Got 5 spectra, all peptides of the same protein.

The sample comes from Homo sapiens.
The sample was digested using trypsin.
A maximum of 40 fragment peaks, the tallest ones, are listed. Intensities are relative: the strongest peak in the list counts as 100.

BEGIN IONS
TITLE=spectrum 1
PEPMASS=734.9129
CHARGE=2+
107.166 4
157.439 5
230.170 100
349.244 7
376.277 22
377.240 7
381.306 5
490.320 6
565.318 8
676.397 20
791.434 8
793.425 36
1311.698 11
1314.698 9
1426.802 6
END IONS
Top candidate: (tmt)-FSTIDWNK(tmt) 0.99
Matched peaks: 230.170 = whole tag, 793.425 = b5, 376.277 = y1, 676.397 = y3, 565.318 = b3, 791.434 = y4, 377.240 = b1, 349.244 = a1, 490.320 = y2

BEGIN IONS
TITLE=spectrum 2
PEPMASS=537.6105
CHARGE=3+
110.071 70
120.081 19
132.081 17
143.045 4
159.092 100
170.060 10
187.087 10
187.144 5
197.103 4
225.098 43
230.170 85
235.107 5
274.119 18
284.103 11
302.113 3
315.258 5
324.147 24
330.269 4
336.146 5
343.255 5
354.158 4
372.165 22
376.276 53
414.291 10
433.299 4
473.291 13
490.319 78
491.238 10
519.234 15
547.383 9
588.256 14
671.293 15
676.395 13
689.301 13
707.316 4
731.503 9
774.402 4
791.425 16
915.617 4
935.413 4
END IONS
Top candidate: HSFFSTIDWNK(tmt) 0.99
Matched peaks: 159.092 = immonium W, 230.170 = whole tag, 490.319 = y2, 110.071 = immonium H, 376.276 = y1, 225.098 = b2, 372.165 = b3, 120.081 = immonium F, 274.119 = int DW-CO, 791.425 = y4, 519.234 = b4, 588.256 = b5-H2O, 473.291 = y2-NH3, 689.301 = b6-H2O, 676.395 = y3, 491.238 = a4, 235.107 = int SF, 197.103 = a2, 354.158 = b6 2+, 774.402 = y4-NH3, 935.413 = b8, 707.316 = b6, 302.113 = int DW

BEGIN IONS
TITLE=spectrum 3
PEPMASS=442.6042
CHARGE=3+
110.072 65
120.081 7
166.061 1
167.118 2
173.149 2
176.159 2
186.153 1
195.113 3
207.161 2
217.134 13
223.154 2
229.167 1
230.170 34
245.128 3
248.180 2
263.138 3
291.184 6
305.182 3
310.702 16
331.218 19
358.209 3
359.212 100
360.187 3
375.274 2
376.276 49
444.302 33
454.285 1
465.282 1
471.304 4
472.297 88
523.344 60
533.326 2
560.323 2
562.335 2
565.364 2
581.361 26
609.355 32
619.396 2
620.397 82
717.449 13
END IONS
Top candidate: (tmt)-EIHPPFK(tmt) 0.99
Matched peaks: 359.212 = b1, 472.297 = b2, 620.397 = y3, 110.072 = immonium H, 523.344 = y2, 376.276 = y1, 230.170 = whole tag, 444.302 = a2, 609.355 = b3, 581.361 = a3, 331.218 = a1, 310.702 = y3 2+, 717.449 = y4, 217.134 = int PF-CO, 120.081 = immonium F, 245.128 = int PF, 195.113 = int PP, 305.182 = b3 2+, 167.118 = int PP-CO, 454.285 = b2-H2O

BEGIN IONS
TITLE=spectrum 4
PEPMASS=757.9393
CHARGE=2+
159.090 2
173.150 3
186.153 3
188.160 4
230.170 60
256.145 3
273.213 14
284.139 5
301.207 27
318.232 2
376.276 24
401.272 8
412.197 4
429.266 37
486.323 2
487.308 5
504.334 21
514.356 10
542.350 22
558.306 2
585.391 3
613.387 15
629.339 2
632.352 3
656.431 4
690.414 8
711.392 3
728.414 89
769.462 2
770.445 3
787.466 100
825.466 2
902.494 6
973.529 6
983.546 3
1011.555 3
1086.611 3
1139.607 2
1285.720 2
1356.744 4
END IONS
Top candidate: (tmt)-AQLADPWQK(tmt) 0.99
Matched peaks: 787.466 = y4, 728.414 = b5, 230.170 = whole tag, 429.266 = b2, 301.207 = b1, 376.276 = y1, 542.350 = b3, 504.334 = y2, 613.387 = b4, 273.213 = a1, 514.356 = a3, 690.414 = y3, 401.272 = a2, 902.494 = y5, 973.529 = y6, 284.139 = int PW, 487.308 = y2-NH3, 412.197 = int PWQ, 1011.555 = b7, 983.546 = a7, 1086.611 = y7, 256.145 = int PW-CO, 585.391 = a4, 711.392 = b5-NH3, 770.445 = y4-NH3, 1139.607 = b8, 486.323 = y2-H2O, 825.466 = b6, 159.090 = immonium W

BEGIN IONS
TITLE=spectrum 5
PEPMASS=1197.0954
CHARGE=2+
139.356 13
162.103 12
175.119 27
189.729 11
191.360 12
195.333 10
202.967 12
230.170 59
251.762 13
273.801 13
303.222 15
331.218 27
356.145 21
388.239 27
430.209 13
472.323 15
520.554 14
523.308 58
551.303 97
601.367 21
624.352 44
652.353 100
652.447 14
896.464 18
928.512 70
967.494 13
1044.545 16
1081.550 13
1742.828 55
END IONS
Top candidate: (tmt)-TGYTPFANGPDDTPEEILAR 0.99
Matched peaks: 652.353 = b4, 551.303 = b3, 928.512 = y8, 230.170 = whole tag, 523.308 = a3, 624.352 = a4, 331.218 = b1, 388.239 = b2, 175.119 = y1, 601.367 = y5, 356.145 = int PEE, 896.464 = b6, 472.323 = y4, 303.222 = a1, 430.209 = int PFAN, 1081.550 = b8

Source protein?
Ribosomal protein S6 kinase alpha-3 (RPS6KA3, P51812).

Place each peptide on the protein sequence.
AQLADPWQK (4-12), HSFFSTIDWNK (324-334), FSTIDWNK (327-334), EIHPPFK (339-345), TGYTPFANGPDDTPEEILAR (613-632).

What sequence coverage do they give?
6% of the sequence (47 out of 740 residues).